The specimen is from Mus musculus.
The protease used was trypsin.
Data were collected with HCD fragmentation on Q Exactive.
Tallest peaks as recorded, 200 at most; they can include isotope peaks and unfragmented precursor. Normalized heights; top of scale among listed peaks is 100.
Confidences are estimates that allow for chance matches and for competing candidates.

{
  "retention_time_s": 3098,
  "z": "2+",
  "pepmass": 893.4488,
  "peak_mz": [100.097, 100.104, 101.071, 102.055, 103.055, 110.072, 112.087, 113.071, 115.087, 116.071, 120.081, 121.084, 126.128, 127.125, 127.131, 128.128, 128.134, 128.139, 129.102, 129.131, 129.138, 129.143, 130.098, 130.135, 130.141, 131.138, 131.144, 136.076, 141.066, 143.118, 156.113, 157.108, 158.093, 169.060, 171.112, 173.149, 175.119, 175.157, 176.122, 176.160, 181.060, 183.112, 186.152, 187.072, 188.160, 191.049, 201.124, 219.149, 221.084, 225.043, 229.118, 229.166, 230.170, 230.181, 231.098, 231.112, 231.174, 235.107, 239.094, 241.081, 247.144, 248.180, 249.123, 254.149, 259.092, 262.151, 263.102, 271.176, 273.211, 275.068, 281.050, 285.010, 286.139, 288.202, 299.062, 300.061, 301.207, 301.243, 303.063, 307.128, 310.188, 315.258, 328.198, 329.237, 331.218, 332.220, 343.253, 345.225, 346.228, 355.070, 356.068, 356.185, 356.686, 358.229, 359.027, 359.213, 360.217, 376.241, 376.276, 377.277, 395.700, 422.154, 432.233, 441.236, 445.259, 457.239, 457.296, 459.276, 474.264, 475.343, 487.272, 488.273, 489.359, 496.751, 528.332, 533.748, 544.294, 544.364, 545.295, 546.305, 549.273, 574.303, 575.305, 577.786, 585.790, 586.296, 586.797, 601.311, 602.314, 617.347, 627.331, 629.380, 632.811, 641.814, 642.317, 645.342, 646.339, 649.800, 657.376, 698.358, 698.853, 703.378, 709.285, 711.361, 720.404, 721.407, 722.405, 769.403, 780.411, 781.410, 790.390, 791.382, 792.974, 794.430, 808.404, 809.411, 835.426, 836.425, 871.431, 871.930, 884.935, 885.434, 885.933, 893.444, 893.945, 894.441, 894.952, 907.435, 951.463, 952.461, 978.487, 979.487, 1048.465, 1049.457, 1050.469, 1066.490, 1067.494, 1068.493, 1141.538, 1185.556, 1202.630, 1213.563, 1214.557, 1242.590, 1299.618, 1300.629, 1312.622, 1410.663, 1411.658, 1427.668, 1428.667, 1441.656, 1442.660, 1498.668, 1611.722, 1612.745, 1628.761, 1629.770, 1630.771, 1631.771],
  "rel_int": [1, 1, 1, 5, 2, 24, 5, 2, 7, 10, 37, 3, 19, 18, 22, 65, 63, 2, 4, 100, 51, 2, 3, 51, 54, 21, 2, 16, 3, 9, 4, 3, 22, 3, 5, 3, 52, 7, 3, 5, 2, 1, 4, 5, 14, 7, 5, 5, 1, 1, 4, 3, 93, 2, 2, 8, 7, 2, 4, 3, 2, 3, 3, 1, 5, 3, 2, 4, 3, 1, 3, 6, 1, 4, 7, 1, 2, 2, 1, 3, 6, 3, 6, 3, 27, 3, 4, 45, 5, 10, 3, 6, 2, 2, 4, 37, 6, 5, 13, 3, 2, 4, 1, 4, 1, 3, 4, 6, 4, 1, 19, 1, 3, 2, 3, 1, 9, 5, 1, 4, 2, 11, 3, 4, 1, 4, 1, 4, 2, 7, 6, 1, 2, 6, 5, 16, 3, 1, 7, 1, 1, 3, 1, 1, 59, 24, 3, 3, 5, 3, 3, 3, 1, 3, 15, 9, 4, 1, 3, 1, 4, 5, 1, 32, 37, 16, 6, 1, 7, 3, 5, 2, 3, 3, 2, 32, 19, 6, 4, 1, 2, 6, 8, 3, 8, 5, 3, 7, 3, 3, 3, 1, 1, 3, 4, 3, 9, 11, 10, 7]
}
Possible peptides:
  [TMT6plex]-EQGTYE[Methyl]DFVEGLR [probable]
Molecular formula: C76[13C]4H121N18[15N]O27
Bonds covered: 12 of 12
Protein: Myosin light chain 4 (Myl4, P09541)
Location: 124-136
Taxon: Mus musculus
Fragment matches: 101.071 (Q immonium) | 102.055 (E immonium) | 112.087 (R-NH3 immonium) | 120.081 (F immonium) | 121.084 (F immonium iso1) | 126.128 (reporter ion) | 127.125 (reporter ion) | 127.131 (reporter ion) | 128.128 (reporter ion) | 128.134 (reporter ion) | 128.139 (reporter ion) | 129.131 (reporter ion) | 129.138 (reporter ion) | 129.143 (reporter ion) | 130.135 (reporter ion) | 130.141 (reporter ion) | 131.138 (reporter ion) | 131.144 (reporter ion) | 136.076 (Y immonium) | 143.118 (int GL-CO) | 157.108 (y1-H2O) | 158.093 (y1-NH3) | 169.060 (int EG-H2O) | 171.112 (int GL) | 175.119 (y1) | 176.122 (y1 iso1) | 187.072 (int EG) | 201.124 (int VE-CO) | 219.149 (int FV-CO) | 229.118 (int VE) | 230.170 (cleaved tag) | 231.098 (int E[Methyl]D-CO) | 235.107 (int DF-CO) | 241.081 (int E[Methyl]D-H2O) | 247.144 (int FV) | 259.092 (int E[Methyl]D) | 263.102 (int DF) | 271.176 (y2-NH3) | 286.139 (int VEG) | 288.202 (y2) | 307.128 (int YE[Methyl]) | 328.198 (y3-NH3) | 331.218 (a1) | 332.220 (a1 iso1) | 345.225 (y3) | 346.228 (y3 iso1) | 359.213 (b1) | 360.217 (b1 iso1) | 422.154 (int YE[Methyl]D) | 457.239 (y4-NH3) | 459.276 (a2) | 474.264 (y4) | 487.272 (b2) | 488.273 (b2 iso1) | 544.294 (b3) | 545.295 (b3 iso1) | 617.347 (a4) | 627.331 (b4-H2O) | 645.342 (b4) | 646.339 (b4 iso1) | 703.378 (y6-NH3) | 720.404 (y6) | 721.407 (y6 iso1) | 722.405 (y6 iso2) | 780.411 (a5) | 781.410 (a5 iso1) | 790.390 (b5-H2O) | 791.382 (b5-NH3) | 808.404 (b5) | 809.411 (b5 iso1) | 835.426 (y7) | 836.425 (y7 iso1) | 884.935 (parent-NH3++) | 885.434 (parent-NH3++ iso1) | 885.933 (parent-NH3++ iso2) | 893.444 (parent++) | 893.945 (parent++ iso1) | 894.441 (parent++ iso2) | 951.463 (b6) | 952.461 (b6 iso1) | 978.487 (y8) | 979.487 (y8 iso1) | 1048.465 (b7-H2O) | 1066.490 (b7) | 1067.494 (b7 iso1) | 1068.493 (b7 iso2) | 1141.538 (y9) | 1185.556 (a8) | 1213.563 (b8) | 1214.557 (b8 iso1) | 1242.590 (y10) | 1299.618 (y11) | 1300.629 (y11 iso1) | 1312.622 (b9) | 1410.663 (y12-NH3) | 1411.658 (y12-NH3 iso1) | 1427.668 (y12) | 1428.667 (y12 iso1) | 1441.656 (b10) | 1442.660 (b10 iso1) | 1498.668 (b11)